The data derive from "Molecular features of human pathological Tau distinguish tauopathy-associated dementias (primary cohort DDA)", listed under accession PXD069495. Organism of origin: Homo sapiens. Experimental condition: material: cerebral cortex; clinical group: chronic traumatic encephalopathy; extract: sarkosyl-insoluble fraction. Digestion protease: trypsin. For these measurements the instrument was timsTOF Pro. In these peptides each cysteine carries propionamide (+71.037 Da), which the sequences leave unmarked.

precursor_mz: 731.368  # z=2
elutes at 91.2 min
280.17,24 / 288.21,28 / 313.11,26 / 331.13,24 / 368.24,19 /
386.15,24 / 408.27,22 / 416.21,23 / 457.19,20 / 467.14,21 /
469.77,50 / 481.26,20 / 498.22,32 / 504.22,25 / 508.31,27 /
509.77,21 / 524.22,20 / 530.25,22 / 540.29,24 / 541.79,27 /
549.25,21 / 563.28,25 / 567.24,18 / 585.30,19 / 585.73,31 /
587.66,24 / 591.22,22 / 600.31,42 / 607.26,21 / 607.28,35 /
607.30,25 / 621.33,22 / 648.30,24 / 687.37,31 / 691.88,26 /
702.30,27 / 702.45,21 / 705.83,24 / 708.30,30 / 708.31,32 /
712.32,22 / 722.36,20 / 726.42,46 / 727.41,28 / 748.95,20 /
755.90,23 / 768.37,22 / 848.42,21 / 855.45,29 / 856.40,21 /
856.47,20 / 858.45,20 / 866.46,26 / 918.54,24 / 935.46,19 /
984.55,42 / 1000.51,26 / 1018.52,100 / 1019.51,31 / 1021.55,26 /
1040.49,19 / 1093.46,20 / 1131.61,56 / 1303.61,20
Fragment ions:
508.31	y4
726.42	y6
855.45	y7
1018.52	y8
509.77	y8++
1131.61	y9
331.13	b3
607.28	b5
1000.51	y8-H2O
621.33	y10-H2O++
313.11	b3-H2O
722.36	precursor-H2O++
Possible identities:
- DSQLYEAFTFLK	favoured, 75%